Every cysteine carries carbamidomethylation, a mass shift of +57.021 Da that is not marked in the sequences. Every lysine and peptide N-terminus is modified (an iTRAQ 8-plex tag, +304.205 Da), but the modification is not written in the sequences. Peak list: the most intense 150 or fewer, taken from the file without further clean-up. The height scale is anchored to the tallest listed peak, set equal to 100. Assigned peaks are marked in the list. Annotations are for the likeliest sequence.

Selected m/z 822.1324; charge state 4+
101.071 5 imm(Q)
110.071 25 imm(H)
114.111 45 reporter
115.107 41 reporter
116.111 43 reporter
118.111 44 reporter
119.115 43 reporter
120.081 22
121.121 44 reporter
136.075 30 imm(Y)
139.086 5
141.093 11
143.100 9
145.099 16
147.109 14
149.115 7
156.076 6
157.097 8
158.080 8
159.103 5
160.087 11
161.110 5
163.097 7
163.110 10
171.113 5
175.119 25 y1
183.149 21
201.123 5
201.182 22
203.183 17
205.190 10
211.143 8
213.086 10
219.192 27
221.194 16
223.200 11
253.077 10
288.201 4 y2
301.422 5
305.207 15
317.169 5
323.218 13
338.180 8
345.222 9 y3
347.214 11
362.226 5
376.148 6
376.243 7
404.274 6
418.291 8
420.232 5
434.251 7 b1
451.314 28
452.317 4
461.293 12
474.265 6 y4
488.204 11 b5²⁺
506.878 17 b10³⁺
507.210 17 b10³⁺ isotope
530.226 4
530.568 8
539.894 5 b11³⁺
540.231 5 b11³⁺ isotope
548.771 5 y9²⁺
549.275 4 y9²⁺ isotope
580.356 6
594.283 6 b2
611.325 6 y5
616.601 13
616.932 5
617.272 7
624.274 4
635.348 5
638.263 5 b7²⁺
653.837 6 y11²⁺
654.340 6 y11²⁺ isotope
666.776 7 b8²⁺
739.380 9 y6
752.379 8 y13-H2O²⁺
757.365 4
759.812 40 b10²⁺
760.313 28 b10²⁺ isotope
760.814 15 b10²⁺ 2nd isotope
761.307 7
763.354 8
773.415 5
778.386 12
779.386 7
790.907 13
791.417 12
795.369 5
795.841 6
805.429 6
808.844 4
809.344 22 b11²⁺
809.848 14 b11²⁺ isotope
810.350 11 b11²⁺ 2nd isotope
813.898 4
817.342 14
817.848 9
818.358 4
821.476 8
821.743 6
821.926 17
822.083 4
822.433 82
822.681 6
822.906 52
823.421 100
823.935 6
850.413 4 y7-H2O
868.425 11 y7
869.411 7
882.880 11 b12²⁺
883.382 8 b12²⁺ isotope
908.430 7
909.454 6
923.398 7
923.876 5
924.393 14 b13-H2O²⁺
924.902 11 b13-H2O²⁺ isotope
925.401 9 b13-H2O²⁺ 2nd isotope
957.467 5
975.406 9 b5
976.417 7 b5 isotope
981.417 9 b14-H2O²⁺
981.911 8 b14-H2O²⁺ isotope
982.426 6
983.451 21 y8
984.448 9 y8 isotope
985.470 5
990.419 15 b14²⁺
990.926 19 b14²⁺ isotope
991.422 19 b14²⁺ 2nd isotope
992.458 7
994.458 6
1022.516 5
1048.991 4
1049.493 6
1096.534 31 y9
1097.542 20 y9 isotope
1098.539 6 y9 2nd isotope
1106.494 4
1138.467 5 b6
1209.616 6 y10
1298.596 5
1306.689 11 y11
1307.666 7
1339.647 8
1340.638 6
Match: ECEHDYHGADVFTNPILDEQHEGIR (prob. 0.99)
Modifications: only the fixed ones
Formula: C134[13C]7H209N40[15N]O48S
Calculated mass: 3284.5100 Da
Precursor mass error: -2.9 ppm
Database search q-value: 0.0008
Taxon: Penaeus vannamei
Precursor neutral mass: 3284.500 Da

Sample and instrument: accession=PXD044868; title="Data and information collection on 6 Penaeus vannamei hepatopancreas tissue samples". This sample is of Penaeus vannamei origin. Experimental condition: material: hepatopancreas; treatment: white spot syndrome virus infection; time: 12 h post infection. Cleavage enzyme: trypsin. Instrument | Q Exactive HF.